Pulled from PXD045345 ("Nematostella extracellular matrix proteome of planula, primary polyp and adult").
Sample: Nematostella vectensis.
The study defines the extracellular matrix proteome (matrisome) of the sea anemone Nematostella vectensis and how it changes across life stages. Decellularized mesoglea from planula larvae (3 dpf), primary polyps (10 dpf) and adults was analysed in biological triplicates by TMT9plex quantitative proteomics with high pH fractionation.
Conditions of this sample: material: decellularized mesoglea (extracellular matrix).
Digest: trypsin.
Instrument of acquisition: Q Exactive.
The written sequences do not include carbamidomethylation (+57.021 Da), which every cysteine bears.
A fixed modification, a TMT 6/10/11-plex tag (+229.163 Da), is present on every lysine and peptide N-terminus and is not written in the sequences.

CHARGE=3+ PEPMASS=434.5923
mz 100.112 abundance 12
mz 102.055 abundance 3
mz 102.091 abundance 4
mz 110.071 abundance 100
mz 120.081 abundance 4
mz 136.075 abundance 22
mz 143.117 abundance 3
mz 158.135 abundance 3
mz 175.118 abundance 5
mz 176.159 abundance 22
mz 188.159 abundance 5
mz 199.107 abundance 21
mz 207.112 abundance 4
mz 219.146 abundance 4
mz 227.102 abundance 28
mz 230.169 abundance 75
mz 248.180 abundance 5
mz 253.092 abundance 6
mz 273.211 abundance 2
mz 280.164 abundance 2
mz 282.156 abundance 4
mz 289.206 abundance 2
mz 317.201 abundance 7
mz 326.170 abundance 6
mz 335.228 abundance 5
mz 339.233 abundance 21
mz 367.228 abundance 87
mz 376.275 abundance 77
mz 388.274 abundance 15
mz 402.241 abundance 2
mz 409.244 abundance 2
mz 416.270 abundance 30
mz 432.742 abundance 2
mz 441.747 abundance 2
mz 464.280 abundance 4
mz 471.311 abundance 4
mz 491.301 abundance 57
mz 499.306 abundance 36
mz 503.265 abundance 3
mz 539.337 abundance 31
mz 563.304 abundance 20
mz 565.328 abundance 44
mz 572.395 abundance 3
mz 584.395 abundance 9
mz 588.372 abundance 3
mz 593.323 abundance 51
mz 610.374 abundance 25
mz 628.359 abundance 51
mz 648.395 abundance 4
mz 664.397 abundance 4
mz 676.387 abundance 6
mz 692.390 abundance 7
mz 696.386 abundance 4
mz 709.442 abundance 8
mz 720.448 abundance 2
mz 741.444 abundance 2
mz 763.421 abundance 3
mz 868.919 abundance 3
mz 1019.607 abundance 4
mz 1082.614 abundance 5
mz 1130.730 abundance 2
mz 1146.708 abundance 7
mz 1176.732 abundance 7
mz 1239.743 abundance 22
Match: HPEVAYK - 99%
Modifications: only the fixed ones
Theoretical neutral mass: 1300.7545 Da
Share of listed intensity explained: 61%
Cleavages seen: 6 of 6
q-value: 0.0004
Protein: Peptidase M20 domain-containing protein 2 (NEMVEDRAFT_v1g92596, A7RT88)
Location: 37-43
Species: Nematostella vectensis
Precursor neutral mass: 1300.755 Da
Peak assignments: Imm-E 102.055; Imm-H 110.071; Imm-Y 136.075; PE-CO internal 199.107; PE internal 227.102; intact tag 230.169; y5³⁺ 280.164; PEV internal 326.170; a1 339.233; b1 367.228; y1 376.275; b2 464.280; y2 539.337; a3 565.328; b3 593.323; y3 610.374; a4 664.397; b4 692.390; y4 709.442; b5 763.421